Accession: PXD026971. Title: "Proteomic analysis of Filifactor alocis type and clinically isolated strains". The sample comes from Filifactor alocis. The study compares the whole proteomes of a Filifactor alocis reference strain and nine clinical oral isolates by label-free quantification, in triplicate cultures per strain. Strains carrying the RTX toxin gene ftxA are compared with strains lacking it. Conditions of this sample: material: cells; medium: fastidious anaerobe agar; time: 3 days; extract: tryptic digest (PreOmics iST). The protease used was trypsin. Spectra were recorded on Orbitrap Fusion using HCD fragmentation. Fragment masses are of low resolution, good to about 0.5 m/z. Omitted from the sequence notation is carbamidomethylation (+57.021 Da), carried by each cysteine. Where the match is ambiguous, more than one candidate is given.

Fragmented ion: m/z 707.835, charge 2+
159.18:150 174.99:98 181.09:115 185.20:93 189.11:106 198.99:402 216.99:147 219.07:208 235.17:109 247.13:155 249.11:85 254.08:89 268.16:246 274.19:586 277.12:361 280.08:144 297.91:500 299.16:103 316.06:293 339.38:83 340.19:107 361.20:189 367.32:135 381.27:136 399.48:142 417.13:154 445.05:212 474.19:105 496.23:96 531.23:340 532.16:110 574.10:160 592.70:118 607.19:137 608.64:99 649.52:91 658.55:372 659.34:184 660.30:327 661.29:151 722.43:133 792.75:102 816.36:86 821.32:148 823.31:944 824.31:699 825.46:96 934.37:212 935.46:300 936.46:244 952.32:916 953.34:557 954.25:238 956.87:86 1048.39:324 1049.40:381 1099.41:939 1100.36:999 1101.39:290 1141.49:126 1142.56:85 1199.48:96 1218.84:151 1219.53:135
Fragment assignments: 823.31 -> y6; 1099.41 -> y8; 952.32 -> y7; 953.34 -> y7 iso1; 198.99 -> b2-H2O; 531.23 -> y4; 660.30 -> y5; 316.06 -> b3; 445.05 -> b4-H2O; 934.37 -> y7-H2O; 361.20 -> y2; 574.10 -> b5-H2O; 661.29 -> y5 iso1; 216.99 -> b2; 532.16 -> y4 iso1; 189.11 -> a2; 474.19 -> y3; 174.99 -> y1
Candidates, best first:
1. ESVFEYEGLWR: secure
Mods: none
Chemical formula: C66H91N15O20
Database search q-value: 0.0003
Stretches of unproven order: E1-S2